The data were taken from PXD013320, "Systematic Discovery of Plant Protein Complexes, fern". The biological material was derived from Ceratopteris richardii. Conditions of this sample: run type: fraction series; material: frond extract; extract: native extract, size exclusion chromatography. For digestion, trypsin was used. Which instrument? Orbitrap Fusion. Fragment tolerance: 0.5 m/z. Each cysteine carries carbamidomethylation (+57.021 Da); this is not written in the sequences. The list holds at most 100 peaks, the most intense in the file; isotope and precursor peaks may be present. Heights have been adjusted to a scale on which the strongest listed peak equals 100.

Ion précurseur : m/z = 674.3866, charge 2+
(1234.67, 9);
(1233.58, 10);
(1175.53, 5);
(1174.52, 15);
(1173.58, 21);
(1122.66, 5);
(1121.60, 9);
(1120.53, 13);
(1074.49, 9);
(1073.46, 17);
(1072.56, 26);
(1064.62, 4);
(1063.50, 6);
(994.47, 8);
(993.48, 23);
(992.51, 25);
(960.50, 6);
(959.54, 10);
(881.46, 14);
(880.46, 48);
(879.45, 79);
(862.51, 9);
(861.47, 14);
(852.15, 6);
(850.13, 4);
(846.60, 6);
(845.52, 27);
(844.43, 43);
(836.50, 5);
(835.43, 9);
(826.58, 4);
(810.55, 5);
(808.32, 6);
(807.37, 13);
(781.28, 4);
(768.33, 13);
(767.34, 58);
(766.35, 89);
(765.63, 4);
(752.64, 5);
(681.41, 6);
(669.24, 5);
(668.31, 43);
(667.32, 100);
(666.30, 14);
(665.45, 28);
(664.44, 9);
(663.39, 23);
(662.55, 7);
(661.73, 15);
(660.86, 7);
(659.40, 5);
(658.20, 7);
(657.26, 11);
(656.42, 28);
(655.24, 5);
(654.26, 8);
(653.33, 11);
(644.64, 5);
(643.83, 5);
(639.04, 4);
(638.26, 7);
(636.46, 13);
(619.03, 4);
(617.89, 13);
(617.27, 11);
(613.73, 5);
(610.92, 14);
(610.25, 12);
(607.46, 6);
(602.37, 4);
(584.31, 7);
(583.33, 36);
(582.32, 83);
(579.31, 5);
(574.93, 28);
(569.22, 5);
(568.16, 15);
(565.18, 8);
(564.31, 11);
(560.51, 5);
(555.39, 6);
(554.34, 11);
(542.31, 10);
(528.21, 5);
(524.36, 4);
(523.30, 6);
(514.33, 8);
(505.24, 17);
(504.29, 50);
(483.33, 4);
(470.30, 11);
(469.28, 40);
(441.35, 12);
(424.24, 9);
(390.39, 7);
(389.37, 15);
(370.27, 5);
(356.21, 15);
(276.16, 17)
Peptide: GAVGALLVYDITR
Chance of being right: 45%
Lower-ranked matches: GAVGALLVYDLTR (45%); GAVGALIVYDITR (10%)
The sequence fits with Ile and with Leu.
Precursor neutral mass: 1346.759 Da
Fragment annotation, assuming the first:
| m/z | ion |
|---|---|
| 276.16 | y2 |
| 356.21 | b5 |
| 469.28 | b6 |
| 470.30 | b6+i |
| 504.29 | y4 |
| 505.24 | y4+i |
| 554.34 | a7 |
| 564.31 | b7-H2O |
| 582.32 | b7 |
| 583.33 | b7+i |
| 663.39 | b8-H2O |
| 664.44 | b8-H2O+i |
| 665.45 | precursor-H2O^2 |
| 667.32 | y5 |
| 668.31 | y5+i |
| 681.41 | b8 |
| 766.35 | y6 |
| 844.43 | b9 |
| 845.52 | b9+i |
| 861.47 | y7-H2O |
| 862.51 | y7-H2O+i |
| 879.45 | y7 |
| 880.46 | y7+i |
| 959.54 | b10 |
| 960.50 | b10+i |
| 992.51 | y8 |
| 1063.50 | y9 |
| 1064.62 | y9+i |
| 1072.56 | b11 |
| 1073.46 | b11+i |
| 1120.53 | y10 |
| 1121.60 | y10+i |
| 1173.58 | b12 |
| 1174.52 | b12+i |